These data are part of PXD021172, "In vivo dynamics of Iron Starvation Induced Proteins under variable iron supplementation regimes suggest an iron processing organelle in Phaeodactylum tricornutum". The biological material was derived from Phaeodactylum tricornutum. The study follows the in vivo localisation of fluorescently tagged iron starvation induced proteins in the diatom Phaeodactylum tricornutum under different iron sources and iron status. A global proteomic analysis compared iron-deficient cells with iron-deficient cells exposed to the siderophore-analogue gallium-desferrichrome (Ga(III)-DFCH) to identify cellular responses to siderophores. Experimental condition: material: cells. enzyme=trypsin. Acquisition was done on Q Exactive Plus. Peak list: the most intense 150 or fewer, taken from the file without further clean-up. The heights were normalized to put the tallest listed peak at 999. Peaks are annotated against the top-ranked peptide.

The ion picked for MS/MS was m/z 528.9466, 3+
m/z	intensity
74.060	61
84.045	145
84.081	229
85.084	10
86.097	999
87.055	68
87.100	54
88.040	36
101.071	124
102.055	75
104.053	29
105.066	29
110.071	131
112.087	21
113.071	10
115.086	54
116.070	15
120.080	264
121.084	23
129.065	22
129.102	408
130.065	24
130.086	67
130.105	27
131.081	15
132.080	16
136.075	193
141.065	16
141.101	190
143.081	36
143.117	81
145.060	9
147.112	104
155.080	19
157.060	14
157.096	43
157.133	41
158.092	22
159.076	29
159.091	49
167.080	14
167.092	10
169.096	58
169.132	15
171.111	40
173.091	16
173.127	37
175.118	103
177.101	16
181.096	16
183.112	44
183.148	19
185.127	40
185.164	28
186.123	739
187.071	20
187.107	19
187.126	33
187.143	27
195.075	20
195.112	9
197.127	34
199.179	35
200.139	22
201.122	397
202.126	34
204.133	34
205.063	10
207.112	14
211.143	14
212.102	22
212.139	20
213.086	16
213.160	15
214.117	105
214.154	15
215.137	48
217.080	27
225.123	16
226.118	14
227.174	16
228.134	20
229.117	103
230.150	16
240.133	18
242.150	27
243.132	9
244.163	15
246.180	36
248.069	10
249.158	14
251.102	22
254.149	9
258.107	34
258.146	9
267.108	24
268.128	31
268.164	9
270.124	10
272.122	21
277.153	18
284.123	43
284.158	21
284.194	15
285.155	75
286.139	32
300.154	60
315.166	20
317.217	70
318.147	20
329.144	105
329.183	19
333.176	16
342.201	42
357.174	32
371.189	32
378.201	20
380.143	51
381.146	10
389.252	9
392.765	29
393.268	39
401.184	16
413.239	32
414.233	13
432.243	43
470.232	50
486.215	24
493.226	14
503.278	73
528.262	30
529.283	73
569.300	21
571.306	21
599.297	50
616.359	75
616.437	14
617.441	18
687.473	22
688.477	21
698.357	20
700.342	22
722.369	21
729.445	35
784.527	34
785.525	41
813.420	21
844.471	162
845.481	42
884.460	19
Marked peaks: immonium L/I 86.097; y1-H2O 129.102; immonium K-NH3 84.081; immonium Q-NH3 84.045; immonium H 110.071; immonium Q 101.071; y1 147.112; y4 2+ 285.155; y1-NH3 130.086; y1 2+ 74.060; immonium L/I 13C 87.100; a2 115.086; y3 470.232; b2 143.081; immonium M 104.053; y1-H2O 13C 130.105; y5 700.342; y4 569.300; y6 813.420; y2-H2O 315.166; int M[+15.9949]GI 318.147; y7 884.460; y2 333.176; int GIL 284.194; y2 2+ 167.092; immonium K-NH3 13C 85.084
Best candidate: AAQM[+15.9949]GILALMVHE[+57.0215]K
Confidence: 45%
Runners-up: AAQM[+15.9949]GILALMVH[+57.0215]EK 15%
Too few site-determining ions to place the modification firmly.
Measured neutral mass: 1583.818 Da